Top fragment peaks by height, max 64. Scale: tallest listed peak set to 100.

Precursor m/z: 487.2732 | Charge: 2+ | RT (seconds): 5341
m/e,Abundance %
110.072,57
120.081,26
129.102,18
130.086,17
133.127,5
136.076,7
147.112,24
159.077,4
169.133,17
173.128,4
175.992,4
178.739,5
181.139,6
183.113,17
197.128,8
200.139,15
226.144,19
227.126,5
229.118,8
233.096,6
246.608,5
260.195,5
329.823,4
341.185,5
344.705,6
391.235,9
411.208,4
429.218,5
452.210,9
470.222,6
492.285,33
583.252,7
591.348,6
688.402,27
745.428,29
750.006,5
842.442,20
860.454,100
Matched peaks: 860.454 y8 | 492.285 y4 | 745.428 y7 | 688.402 y6 | 147.112 y1 | 842.442 y8-H2O | 129.102 y1-H2O | 130.086 y1-NH3 | 169.133 internal PV-CO | 391.235 y3 | 197.128 internal PV | 229.118 b2 | 344.705 y6++ | 591.348 y5 | 233.096 internal TM | 429.218 internal PVTM | 260.195 y2
Shortlist:
1. LN[Deamidated]GPVTMLK [firm, 99%]
PTMs: deamidation on N2; Monoisotopic mass: 972.5314 Da; Error: +0.5 ppm; Explained intensity: 60%; Backbone bonds with an ion: 8 of 8; Order taken from the database: none

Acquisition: Species: Homo sapiens. The sample: material: cultured cells; method: SILAC triplex (light, medium, heavy), Q Exactive HCD DDA; mixed cell types: embryonic stem cells, embryonic stem cell-derived MSC, bone marrow-derived MSC; extract: cytosolic protein fraction; fraction: 7. The proteins had been digested by trypsin. Fragment ions were generated by HCD.